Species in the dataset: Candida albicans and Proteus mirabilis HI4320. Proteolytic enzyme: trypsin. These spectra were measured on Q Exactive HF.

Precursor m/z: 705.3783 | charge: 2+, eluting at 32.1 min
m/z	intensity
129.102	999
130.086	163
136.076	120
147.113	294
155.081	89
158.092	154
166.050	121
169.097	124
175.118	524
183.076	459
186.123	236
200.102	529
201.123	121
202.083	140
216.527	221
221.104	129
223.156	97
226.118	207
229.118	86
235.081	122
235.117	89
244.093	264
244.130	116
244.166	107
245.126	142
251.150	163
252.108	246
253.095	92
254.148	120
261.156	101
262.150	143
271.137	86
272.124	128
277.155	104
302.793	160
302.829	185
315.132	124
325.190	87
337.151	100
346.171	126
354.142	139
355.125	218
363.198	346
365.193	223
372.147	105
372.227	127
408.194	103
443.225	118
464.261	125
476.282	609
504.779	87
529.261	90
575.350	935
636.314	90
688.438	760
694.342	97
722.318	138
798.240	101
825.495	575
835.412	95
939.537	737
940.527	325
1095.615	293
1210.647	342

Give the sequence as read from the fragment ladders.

The neutral mass calculated from the precursor m/z 705.3783 and charge 2+ is 1408.742 Da.

From the C-terminus, the y series, with water plus one proton (19.018) as its origin:
y1 175.118: +156.100 = R
y2 262.150: +87.032 = S
y3 363.198: +101.048 = T
y4 476.282: +113.084 = L/I
y5 575.350: +99.068 = V
y6 688.438: +113.088 = L/I
y7 825.495: +137.057 = H
y8 939.537: +114.042 = N
y10 1095.615: +156.078 = a gap, perhaps G + V
y11 1210.647: +115.032 = D
Last y ion to whole peptide (MH+): 199.10 = a gap, perhaps A + Q

b series, N-terminal end first, starting from the mass of a proton (1.007):
b2 200.102: +199.095 = a gap, perhaps A + Q
b3 315.132: +115.030 = D
b4 372.147: +57.015 = G
b 722.318: +350.171 = a stretch of undetermined residues
b 835.412: +113.094 = L/I

Given the precursor mass, the b ion at 372.147 and the y ion at 939.537 break bonds that are 99.07 apart: V

The steps fix [gap 199.095]DGVNHLVLTSR, where a mass stands for residues that they leave open. Each L may be isoleucine.

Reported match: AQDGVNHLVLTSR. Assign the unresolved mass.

199.095 = AQ (calculated 199.096)
The peptide's calculated mass is 1408.742 Da.

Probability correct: 0.99
Peak assignments: {"175.118": "y1", "262.150": "y2", "363.198": "y3", "476.282": "y4", "575.350": "y5", "688.438": "y6", "825.495": "y7", "939.537": "y8", "1095.615": "y10", "1210.647": "y11", "200.102": "b2", "315.132": "b3", "372.147": "b4", "722.318": "b7", "835.412": "b8", "158.092": "y1-NH3", "245.126": "y2-NH3", "346.171": "y3-NH3", "183.076": "b2-NH3", "354.142": "b4-H2O", "355.125": "b4-NH3", "223.156": "internal-HL-CO", "244.093": "internal-QD", "251.150": "internal-HL", "252.108": "internal-NH", "272.124": "internal-DGV", "365.193": "internal-NHL", "464.261": "internal-VNHL"}